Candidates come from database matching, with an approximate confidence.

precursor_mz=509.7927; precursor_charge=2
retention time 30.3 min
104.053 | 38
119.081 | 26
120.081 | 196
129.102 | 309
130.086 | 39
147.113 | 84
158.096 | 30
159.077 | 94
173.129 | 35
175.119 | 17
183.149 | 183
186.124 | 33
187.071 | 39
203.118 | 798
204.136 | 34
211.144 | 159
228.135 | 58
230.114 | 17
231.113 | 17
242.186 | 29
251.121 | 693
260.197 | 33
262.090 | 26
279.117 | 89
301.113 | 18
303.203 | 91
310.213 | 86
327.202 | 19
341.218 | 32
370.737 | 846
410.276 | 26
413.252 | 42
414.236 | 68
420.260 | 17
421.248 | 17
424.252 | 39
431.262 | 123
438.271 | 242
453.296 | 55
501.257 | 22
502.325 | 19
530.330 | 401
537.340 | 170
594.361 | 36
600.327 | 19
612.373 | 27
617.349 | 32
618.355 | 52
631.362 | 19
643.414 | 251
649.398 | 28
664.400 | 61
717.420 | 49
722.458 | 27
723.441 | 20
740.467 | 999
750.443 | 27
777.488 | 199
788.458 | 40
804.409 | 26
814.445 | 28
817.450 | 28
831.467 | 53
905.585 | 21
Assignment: FMPLVQVGK
Confidence: 99%
Next best: none
Modifications: none; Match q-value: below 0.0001; Measured neutral mass: 1017.571 Da; Residues whose order the peaks leave open: F1-M2
Fragment matches: 740.467: y7, 370.737: y7^2+, 251.121: a2, 530.330: y5, 129.102: y1-H2O, 643.414: y6, 438.271: internal PLVQ, 120.081: Imm-F, 183.149: internal PL-CO, 537.340: internal PLVQV, 211.144: internal PL, 431.262: y4, 303.203: y3, 279.117: b2, 310.213: internal PLV, 147.113: y1, 414.236: y4-NH3, 228.135: internal VQ, 413.252: y4-H2O, 130.086: y1-NH3, 104.053: Imm-M, 594.361: internal PLVQVG, 204.136: y2, 186.124: y2-H2O, 341.218: internal LVQ, 723.441: y7-NH3, 327.202: internal VQV

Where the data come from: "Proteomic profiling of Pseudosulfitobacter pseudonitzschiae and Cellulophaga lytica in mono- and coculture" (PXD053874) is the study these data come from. Species listed for the study: Cellulophaga lytica and Pseudosulfitobacter pseudonitzschiae. The study examines how coculture on agar affects the proteomes of the marine bacteria Pseudosulfitobacter pseudonitzschiae SW and Cellulophaga lytica PlyA2, which interact through microbial hitchhiking. Monocultures of each strain and cocultures were grown on rich marine agar, with four biological replicate plates per condition, and analysed by label-free shotgun proteomics. Cleavage enzyme: trypsin. Mass spectrometer Orbitrap Exploris 480, fragmentation HCD.